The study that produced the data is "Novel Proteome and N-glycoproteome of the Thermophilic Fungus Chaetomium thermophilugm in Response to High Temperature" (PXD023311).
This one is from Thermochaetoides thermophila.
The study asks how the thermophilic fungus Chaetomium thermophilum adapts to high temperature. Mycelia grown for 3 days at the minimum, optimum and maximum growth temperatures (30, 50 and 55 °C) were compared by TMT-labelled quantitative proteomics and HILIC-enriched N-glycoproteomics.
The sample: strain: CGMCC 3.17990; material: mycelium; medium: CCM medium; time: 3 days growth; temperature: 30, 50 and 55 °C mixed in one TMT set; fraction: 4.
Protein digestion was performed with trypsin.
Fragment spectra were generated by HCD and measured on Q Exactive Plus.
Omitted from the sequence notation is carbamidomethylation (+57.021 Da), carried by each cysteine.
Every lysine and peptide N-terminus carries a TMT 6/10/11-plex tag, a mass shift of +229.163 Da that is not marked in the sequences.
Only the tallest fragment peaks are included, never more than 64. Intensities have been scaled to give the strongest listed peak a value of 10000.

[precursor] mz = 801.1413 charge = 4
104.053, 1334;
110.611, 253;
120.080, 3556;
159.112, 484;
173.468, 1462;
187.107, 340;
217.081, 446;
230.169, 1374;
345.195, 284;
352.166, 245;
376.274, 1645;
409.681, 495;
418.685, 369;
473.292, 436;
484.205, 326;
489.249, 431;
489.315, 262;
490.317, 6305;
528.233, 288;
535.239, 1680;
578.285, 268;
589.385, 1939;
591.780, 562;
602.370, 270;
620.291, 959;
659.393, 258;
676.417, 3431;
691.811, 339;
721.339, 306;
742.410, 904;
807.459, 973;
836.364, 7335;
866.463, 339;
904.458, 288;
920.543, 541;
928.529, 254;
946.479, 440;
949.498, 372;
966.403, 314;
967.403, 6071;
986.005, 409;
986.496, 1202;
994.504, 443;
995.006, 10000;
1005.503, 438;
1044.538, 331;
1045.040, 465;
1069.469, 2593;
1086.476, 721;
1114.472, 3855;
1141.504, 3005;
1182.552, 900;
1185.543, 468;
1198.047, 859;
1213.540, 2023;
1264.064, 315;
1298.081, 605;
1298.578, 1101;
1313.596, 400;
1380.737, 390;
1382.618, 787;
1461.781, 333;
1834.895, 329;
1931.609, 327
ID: DSGMTDMFVPCGGRPESIDLMSVNK
Match probability: 99%
Elemental formula: C129[13C]8H223N33[15N]2O44S4 | Mass error: -0.6 ppm | Matched intensity: 81% | Bonds covered: 17 of 24 | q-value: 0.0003 | Protein match: NAD-specific glutamate dehydrogenase (CTHT_0027020, G0S6V6) | Residues: 866-890 | Neutral mass: 3200.536 Da | Stretches of unproven order: S2-G3, G12-R14, P15-D19
Ions assigned: {"104.05": "imm. M", "120.08": "imm. F", "159.11": "int(SV-CO)", "187.11": "int(SV)", "217.08": "int(TD)", "230.17": "cleaved tag", "345.20": "b1", "376.27": "y1", "473.29": "y2-NH3", "489.25": "b3", "490.32": "y2", "528.23": "int(PCGGR)", "589.39": "y3", "620.29": "b4", "659.39": "y4-NH3", "676.42": "y4", "721.34": "b5", "807.46": "y5", "836.36": "b6", "866.46": "y14^2+", "920.54": "y6", "946.48": "y15^2+", "967.40": "b7", "986.01": "y16-H2O^2+", "986.50": "y16-NH3^2+", "995.01": "y16^2+", "1044.54": "y17^2+", "1045.04": "y17^2+ M+1", "1086.48": "a8", "1114.47": "b8", "1141.50": "b19^2+", "1185.54": "a9", "1198.05": "b20^2+", "1213.54": "b9", "1298.08": "b22-H2O^2+", "1298.58": "b22-NH3^2+", "1461.78": "y11"}